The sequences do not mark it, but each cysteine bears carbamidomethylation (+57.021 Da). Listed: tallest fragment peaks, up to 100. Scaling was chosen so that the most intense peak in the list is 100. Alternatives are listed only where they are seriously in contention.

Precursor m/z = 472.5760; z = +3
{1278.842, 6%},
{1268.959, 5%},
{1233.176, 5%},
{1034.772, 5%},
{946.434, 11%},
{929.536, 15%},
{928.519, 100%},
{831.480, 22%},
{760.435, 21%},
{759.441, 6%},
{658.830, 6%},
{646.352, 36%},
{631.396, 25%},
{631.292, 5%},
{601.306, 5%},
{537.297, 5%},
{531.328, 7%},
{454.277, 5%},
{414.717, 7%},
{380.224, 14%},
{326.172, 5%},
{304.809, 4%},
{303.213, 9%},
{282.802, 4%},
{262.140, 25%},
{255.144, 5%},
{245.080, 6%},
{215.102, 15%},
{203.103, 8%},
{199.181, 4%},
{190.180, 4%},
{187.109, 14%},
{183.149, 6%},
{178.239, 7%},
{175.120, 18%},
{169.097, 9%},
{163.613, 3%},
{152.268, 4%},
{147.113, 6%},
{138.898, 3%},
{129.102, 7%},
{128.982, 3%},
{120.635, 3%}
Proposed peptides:
1. VDEGSPAESAGLKR (0.99)
Theoretical neutral mass: 1414.7052 Da
Precursor error: +0.7 ppm
Bond coverage: 8 of 13
Order not fixed by the main ion series: E3-S5, S9-L12
Assigned peaks: 169.097 -> internal PA | 175.120 -> y1 | 187.109 -> a2 | 215.102 -> b2 | 245.080 -> internal DE | 303.213 -> y2 | 601.306 -> y12^2 | 631.396 -> y6 | 658.830 -> y13^2 | 760.435 -> y7 | 831.480 -> y8 | 928.519 -> y9

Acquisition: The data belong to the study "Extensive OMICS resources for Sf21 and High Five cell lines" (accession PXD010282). The study covers Spodoptera frugiperda and Trichoplusia ni. Experimental condition: strain: High Five; material: cells; extract: tryptic peptides, high pH reversed-phase prefractionated; method: MaxQuant Andromeda peak list, HCD FTMS. Cleaved with trypsin. Fragment peaks have been charge-reduced to 1+ wherever their charge could be determined.